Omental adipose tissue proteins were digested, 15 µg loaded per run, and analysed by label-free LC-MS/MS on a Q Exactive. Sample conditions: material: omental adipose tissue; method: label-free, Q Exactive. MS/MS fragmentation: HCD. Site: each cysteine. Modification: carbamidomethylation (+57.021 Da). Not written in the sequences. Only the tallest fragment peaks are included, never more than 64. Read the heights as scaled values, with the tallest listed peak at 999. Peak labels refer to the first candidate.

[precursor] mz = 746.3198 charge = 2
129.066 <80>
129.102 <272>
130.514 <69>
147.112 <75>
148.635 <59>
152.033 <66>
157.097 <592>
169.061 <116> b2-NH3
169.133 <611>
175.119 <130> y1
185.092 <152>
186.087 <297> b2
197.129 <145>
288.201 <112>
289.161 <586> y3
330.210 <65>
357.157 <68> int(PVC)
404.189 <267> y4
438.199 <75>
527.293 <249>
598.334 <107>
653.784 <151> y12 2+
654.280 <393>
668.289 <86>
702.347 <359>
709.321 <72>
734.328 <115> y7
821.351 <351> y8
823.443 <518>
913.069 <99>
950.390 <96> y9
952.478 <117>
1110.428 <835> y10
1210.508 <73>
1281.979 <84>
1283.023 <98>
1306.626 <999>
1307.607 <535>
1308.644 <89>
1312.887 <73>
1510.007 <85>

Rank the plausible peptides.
{"GQPVCESGCLN[Deamidated]GGR": "almost certain, 99%"}

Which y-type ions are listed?
y1, y3, y4, y7, y8, y9, y10 and y12.

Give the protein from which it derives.
Fibrillin-1 (FBN1, P35555), residues 146 to 159.